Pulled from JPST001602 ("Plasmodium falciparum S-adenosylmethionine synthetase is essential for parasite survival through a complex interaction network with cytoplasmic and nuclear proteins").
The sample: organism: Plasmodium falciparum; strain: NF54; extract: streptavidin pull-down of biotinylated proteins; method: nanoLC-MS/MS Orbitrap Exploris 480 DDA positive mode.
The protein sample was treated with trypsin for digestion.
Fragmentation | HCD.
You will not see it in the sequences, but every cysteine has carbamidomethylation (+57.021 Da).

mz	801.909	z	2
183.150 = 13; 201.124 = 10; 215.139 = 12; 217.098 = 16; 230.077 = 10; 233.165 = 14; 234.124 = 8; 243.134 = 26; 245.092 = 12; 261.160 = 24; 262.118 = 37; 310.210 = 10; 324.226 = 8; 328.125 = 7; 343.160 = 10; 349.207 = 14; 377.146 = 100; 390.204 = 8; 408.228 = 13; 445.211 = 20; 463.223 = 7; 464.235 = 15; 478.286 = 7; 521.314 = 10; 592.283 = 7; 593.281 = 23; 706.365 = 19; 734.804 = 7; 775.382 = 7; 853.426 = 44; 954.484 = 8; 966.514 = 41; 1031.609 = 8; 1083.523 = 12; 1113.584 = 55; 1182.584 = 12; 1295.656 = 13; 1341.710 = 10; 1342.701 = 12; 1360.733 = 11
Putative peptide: FNDIFLFIEDTTK
ID confidence: very high, 99%
Other possibilities: n/a
Formula: C76H111N15O23 | Calculated monoisotopic mass: 1601.7977 Da | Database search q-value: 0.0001 | Observed mass: 1601.803 Da | Order not fixed by the main ion series: F1-N2, T11-K13
Annotation: {"y3": 349.207, "y4": 464.235, "y5": 593.281, "y6": 706.365, "y7": 853.426, "y8": 966.514, "y9": 1113.584, "b2": 262.118, "b3": 377.146, "b2-NH3": 245.092, "a2": 234.124, "int(IE-CO)": 215.139, "int(ND)": 230.077, "int(IF-CO)": 233.165, "int(IE)": 243.134, "int(IF)": 261.160, "int(NDI)": 343.160, "int(FIE)": 390.204, "int(FLF)": 408.228, "int(IFLF)": 521.314}